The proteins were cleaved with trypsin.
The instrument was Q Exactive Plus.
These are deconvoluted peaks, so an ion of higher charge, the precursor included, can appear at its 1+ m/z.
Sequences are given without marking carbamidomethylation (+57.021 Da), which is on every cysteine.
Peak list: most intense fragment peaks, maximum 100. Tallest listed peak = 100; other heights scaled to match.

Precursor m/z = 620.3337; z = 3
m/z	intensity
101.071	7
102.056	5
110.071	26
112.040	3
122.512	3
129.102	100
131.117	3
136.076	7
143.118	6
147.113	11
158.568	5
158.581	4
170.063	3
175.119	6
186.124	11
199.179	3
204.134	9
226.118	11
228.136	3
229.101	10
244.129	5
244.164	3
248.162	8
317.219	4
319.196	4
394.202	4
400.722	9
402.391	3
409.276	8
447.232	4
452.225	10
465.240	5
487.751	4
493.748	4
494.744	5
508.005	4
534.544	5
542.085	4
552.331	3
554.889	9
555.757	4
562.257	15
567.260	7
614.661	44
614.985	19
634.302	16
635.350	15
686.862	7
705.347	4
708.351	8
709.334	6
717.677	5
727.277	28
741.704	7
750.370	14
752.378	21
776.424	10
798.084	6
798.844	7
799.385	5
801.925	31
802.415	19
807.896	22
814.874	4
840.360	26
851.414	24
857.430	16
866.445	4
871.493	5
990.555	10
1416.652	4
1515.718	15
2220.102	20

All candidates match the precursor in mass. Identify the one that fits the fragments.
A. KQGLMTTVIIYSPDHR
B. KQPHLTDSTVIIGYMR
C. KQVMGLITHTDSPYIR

C. Matched b and y ions by option: 2 for A, 2 for B and 9 for C.

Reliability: 0.99
Ion assignments: 101.071 immonium Q | 110.071 immonium H | 136.076 immonium Y | 175.119 y1 | 494.744 y8^2+ | 614.661 prec-17^3+ | 635.350 y5 | 686.862 y12^2+ | 750.370 y6 | 752.378 y13^2+ | 801.925 y14^2+ | 851.414 y7 | 857.430 y15-17^2+ | 871.493 b8 | 990.555 b9-18